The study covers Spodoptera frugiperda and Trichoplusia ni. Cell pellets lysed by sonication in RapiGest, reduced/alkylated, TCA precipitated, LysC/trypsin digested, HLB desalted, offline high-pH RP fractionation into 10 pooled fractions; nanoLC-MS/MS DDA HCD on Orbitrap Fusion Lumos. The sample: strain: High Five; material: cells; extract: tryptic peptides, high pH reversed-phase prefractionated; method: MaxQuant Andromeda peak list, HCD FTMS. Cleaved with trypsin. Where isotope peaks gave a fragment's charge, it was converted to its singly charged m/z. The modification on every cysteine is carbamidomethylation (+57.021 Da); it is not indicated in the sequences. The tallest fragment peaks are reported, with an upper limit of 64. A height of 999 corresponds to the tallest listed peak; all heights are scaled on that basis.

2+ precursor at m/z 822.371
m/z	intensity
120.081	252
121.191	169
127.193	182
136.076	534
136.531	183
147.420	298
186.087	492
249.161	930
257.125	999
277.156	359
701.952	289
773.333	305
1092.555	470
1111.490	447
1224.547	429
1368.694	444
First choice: NAAYLNEDNDVFMK
Confidence: 90%
PTMs: none
Formula: C71H106N18O25S
Matched intensity: 65%
Bond coverage: 4 of 13
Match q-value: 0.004
Neutral mass: 1642.727 Da
Residues the ladder does not order: N1-A2, N6-K14
Fragment matches:
120.08  imm F
136.08  imm Y
186.09  b2
249.16  internal YL-CO
257.13  b3
277.16  internal YL
1111.49  y9
1224.55  y10